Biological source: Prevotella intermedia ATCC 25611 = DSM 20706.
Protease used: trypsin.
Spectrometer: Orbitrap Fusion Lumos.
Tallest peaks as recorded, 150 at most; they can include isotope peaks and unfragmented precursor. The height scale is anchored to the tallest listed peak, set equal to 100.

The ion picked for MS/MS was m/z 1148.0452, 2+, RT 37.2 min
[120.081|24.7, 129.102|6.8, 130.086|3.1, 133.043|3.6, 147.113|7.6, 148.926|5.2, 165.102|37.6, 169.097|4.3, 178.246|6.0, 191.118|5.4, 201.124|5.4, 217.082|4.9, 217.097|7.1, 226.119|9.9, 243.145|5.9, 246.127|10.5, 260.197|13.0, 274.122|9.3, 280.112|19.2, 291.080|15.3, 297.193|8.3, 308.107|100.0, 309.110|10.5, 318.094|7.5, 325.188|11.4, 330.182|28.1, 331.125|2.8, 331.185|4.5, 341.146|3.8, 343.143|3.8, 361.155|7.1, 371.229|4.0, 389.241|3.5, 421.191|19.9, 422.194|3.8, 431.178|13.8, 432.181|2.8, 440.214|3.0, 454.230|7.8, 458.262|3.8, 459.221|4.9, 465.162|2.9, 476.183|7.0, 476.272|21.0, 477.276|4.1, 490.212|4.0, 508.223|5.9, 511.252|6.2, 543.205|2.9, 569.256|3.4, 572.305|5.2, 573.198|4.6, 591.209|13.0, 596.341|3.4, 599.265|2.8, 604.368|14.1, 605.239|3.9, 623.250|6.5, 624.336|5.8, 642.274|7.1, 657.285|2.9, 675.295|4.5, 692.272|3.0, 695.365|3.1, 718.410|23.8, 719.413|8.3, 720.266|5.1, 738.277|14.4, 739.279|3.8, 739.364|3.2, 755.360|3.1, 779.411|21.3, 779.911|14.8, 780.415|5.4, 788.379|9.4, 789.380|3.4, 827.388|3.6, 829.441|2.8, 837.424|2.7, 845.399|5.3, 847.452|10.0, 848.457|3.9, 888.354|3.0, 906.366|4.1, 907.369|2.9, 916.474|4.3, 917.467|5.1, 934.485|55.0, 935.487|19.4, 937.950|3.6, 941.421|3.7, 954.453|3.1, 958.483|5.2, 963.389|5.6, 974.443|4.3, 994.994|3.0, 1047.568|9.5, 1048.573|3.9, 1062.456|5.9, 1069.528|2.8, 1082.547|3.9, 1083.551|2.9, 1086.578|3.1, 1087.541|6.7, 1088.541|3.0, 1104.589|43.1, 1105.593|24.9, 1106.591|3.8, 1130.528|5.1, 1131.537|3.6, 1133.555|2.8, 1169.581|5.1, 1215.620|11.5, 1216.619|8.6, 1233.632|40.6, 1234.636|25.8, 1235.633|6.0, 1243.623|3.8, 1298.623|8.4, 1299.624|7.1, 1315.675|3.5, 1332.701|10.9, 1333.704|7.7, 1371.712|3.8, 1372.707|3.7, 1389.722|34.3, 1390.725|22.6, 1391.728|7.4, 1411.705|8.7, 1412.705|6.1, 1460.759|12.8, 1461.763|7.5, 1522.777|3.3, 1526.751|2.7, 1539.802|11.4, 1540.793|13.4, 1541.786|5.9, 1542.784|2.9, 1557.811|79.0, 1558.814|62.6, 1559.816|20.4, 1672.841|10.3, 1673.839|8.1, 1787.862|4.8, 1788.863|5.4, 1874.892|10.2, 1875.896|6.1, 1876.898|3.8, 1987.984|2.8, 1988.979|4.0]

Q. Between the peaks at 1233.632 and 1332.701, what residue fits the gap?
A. That is a gap of 99.069, so it matches valine (V) (residue mass 99.068).

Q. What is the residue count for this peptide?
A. The peptide is 21 residues long.

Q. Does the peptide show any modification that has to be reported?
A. Yes, specifically carbamidomethylation on C2.

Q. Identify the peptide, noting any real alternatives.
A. FC(cam)LSDDPAGVEGISENKSELK
Conf.: confident, 99%

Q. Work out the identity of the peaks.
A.
immonium F: 120.08
y1-H2O: 129.10
y1-NH3: 130.09
immonium C(cam): 133.04
y1: 147.11
internal PA: 169.10
internal LS: 201.12
internal SE: 217.08
internal PAG: 226.12
internal NK: 243.15
internal C(cam)L-CO: 246.13
y2: 260.20
internal C(cam)L: 274.12
a2: 280.11
b2: 308.11
b2 13C: 309.11
internal SDD: 318.09
internal PAGV: 325.19
internal SEN: 331.13
internal DPAG: 341.15
internal C(cam)LS-H2O: 343.14
internal C(cam)LS: 361.16
y3-H2O: 371.23
y3: 389.24
b3: 421.19
b3 13C: 422.19
internal LSDD: 431.18
internal LSDD 13C: 432.18
internal PAGVE: 454.23
y4-H2O: 458.26
internal SENK: 459.22
internal C(cam)LSD: 476.18
y4: 476.27
y4 13C: 477.28
b4-H2O: 490.21
b4: 508.22
internal PAGVEG: 511.25
y5: 604.37
b5-H2O: 605.24
b5: 623.25
y13 2+: 695.37
y6: 718.41
y6 13C: 719.41
b6-H2O: 720.27
b6: 738.28
b6 13C: 739.28
y15 2+: 779.41
y15 2+ 13C: 779.91
y15 2+ 13C2: 780.42
y7-H2O: 829.44
y7: 847.45
y7 13C: 848.46
b8-H2O: 888.35
b8: 906.37
b8 13C: 907.37
y8-H2O: 916.47
y8: 934.49
y8 13C: 935.49
y18 2+: 937.95
b9: 963.39
y9: 1047.57
y9 13C: 1048.57
b10: 1062.46
y10-H2O: 1086.58
y10: 1104.59
y10 13C: 1105.59
y10 13C2: 1106.59
y11-H2O: 1215.62
y11-H2O 13C: 1216.62
y11: 1233.63
y11 13C: 1234.64
y11 13C2: 1235.63
y12-NH3: 1315.68
y12: 1332.70
y12 13C: 1333.70
y13-H2O: 1371.71
y13-H2O 13C: 1372.71
y13: 1389.72
y13 13C: 1390.73
y13 13C2: 1391.73
y14: 1460.76
y14 13C: 1461.76
y15-H2O: 1539.80
y15-NH3: 1540.79
y15-NH3 13C: 1541.79
y15-NH3 13C2: 1542.78
y15: 1557.81
y15 13C: 1558.81
y15 13C2: 1559.82
y16: 1672.84
y16 13C: 1673.84
y17: 1787.86
y17 13C: 1788.86
y18: 1874.89
y18 13C: 1875.90
y18 13C2: 1876.90
y19: 1987.98
y19 13C: 1988.98